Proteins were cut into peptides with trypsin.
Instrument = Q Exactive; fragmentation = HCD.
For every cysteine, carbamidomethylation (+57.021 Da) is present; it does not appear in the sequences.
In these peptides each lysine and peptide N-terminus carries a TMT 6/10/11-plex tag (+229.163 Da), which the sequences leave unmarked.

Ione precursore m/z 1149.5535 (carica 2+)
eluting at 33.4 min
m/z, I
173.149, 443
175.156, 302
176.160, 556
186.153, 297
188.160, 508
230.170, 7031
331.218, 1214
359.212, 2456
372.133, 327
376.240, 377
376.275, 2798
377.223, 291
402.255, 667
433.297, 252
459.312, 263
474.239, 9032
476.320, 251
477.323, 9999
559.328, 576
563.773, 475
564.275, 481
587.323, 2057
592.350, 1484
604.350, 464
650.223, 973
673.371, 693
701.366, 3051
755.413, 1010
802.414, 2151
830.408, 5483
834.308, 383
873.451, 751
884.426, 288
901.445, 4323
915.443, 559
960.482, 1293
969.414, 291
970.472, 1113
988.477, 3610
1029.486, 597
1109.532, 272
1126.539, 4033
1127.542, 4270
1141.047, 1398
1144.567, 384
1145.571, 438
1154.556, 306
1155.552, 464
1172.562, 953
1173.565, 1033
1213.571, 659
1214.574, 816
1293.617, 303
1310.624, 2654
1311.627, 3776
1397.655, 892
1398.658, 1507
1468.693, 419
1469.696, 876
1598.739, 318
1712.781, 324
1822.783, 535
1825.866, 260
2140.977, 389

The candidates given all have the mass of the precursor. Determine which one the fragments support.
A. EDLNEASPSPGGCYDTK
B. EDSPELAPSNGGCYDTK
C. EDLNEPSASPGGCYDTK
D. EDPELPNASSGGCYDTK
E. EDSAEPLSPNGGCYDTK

A, that is, EDLNEASPSPGGCYDTK.

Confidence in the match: 99%
Matched peaks:
* 376.275 = y1 +K
* 477.323 = y2 +T
* 592.350 = y3 +D
* 755.413 = y4 +Y
* 915.443 = y5 +C
* 1029.486 = y7 +GG
* 1126.539 = y8 +P
* 563.773 = y8 2+
* 1213.571 = y9 +S
* 1310.624 = y10 +P
* 1397.655 = y11 +S
* 1468.693 = y12 +A
* 359.212 = b1 +E
* 474.239 = b2 +D
* 587.323 = b3 +L
* 701.366 = b4 +N
* 830.408 = b5 +E
* 901.445 = b6 +A
* 988.477 = b7 +S
* 1172.562 = b9 +PS
* 459.312 = y2-H2O
* 884.426 = b6-NH3
* 970.472 = b7-H2O
* 1154.556 = b9-H2O
* 331.218 = a1
* 559.328 = a3
* 673.371 = a4
* 802.414 = a5
* 873.451 = a6
* 960.482 = a7
* 1144.567 = a9
* 1141.047 = precursor-NH3 2+
* 372.133 = int(PGGC)
* 650.223 = int(PGGCYD)
* 230.170 = whole tag
* 564.275 = y8 2+ isotope
* 1127.542 = y8 isotope
* 1145.571 = a9 isotope
* 1173.565 = b9 isotope
* 1214.574 = y9 isotope
* 1311.627 = y10 isotope
* 1398.658 = y11 isotope